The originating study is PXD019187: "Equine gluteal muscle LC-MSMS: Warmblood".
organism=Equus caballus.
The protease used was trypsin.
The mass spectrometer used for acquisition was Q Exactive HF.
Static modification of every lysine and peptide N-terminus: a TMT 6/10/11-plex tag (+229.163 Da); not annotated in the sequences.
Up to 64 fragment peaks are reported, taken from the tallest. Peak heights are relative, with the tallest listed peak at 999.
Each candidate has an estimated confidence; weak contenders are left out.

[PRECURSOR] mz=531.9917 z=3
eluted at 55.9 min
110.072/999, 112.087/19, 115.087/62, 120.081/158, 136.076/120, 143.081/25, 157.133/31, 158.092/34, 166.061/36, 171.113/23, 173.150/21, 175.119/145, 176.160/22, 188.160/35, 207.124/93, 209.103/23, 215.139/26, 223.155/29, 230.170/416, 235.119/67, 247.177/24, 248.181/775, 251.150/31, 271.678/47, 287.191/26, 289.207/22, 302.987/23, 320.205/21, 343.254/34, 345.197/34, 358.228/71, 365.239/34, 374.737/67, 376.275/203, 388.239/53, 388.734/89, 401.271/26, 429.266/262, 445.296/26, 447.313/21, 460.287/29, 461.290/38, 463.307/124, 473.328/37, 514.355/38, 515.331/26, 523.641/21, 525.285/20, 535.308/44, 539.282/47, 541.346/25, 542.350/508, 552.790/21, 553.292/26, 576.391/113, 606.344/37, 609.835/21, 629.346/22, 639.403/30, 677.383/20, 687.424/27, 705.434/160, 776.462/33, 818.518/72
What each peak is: immonium H = 110.072 | b3 = 542.350 | whole tag = 230.170 | b2 = 429.266 | y1 = 376.275 | y4 = 705.434 | y2 = 463.307 | y3 = 576.391 | internal PH-CO = 207.124 | b5^2 = 388.734 | y5 = 818.518 | b1 = 358.228 | internal PH = 235.119 | internal LPHI = 461.290 | a3 = 514.355 | b5 = 776.462 | internal HI = 251.150 | b4 = 639.403 | y2-H2O^2 = 223.155 | y4-H2O = 687.424 | a2 = 401.271 | y2-H2O = 445.296
Best hit: QALPHIELSK
Match confidence: 99%
Modifications: only the fixed ones
Elemental formula: C67[13C]8H126N16[15N]2O19
Explained intensity: 59%
Bonds covered: 9 of 9
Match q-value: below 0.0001
Protein: PALM2 and AKAP2 fusion (PALM2AKAP2, A0A5F5PXH7)
Position in protein: 573-582
Neutral mass: 1592.953 Da
Order not fixed by the main ion series: none